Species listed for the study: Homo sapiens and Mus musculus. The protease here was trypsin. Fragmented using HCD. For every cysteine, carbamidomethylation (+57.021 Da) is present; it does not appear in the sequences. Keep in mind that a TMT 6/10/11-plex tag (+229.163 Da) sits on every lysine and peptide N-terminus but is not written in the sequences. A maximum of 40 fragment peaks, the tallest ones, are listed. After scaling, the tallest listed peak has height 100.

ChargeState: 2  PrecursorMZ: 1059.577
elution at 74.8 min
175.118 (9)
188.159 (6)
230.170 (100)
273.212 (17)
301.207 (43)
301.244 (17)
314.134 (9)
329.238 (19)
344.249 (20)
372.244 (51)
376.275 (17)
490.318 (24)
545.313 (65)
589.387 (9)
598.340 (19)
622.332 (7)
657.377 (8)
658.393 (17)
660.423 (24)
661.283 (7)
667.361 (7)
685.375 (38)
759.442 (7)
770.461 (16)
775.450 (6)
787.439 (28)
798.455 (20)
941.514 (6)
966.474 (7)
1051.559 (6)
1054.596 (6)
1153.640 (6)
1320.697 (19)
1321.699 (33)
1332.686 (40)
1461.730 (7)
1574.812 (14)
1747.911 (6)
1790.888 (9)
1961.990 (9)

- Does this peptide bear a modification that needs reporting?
  No, there is none to report.

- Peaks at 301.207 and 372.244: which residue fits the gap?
  A difference of 71.037 is observed; it matches alanine (A), residue mass 71.037.

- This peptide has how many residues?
  16 amino acid residues.

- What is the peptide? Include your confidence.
  AAPESIPATFEDAVNK
Conf.: 0.99
Lower-ranked matches: none found

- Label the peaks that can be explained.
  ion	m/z
cleaved tag	230.170
b2	372.244
b1	301.207
b5	685.375
y4	660.423
y2	490.318
a2	344.249
b6	798.455
b4	598.340
y10	1320.697
a1	273.212
y1	376.275
a6	770.461
y3	589.387
int. PES	314.134
a5	657.377
b5-H2O	667.361
int. PATFED	661.283
y5	775.450
y7	1051.559

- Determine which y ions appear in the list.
  y1, y2, y3, y4, y5, y7 and y10.